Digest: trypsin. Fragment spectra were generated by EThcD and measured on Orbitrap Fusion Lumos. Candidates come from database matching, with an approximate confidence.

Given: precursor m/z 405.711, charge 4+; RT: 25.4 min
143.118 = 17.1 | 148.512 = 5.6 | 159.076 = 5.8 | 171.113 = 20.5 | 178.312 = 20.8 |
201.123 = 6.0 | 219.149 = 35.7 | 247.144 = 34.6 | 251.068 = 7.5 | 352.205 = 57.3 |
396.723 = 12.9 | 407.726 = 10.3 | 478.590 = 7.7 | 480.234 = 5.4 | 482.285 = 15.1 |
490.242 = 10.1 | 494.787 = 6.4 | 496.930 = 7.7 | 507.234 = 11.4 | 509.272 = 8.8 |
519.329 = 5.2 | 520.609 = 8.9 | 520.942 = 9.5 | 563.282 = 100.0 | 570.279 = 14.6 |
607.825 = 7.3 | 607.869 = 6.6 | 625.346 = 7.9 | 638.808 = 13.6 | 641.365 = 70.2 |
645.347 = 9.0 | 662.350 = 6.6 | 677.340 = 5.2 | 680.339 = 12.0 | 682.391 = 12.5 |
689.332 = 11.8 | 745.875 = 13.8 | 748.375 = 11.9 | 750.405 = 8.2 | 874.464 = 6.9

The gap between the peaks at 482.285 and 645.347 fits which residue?
Observed difference: 163.062. Matching residue: tyrosine (Y). Residue mass: 163.063.

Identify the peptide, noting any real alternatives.
DAM[Oxidation]RLGAEVYHTLK (99%)

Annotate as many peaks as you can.
m/z 482.29: z4
m/z 570.28: c10++
m/z 745.88: c13++
m/z 638.81: c11++
m/z 748.38: c7
m/z 689.33: c12++
m/z 507.23: c4
m/z 645.35: z5
m/z 509.27: y9++
m/z 478.59: y12+++
m/z 496.93: z13+++
m/z 874.46: z7+H
m/z 159.08: a2
m/z 480.23: b9++
m/z 677.34: c6

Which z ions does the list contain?
z4, z5 and z13.

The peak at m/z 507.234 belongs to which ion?
mz=507.234; ion=c4; description=the first 4 residues (DAMR), charge 1+

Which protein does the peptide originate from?
Gamma-enolase (ENO2, P09104), residues 180 to 193.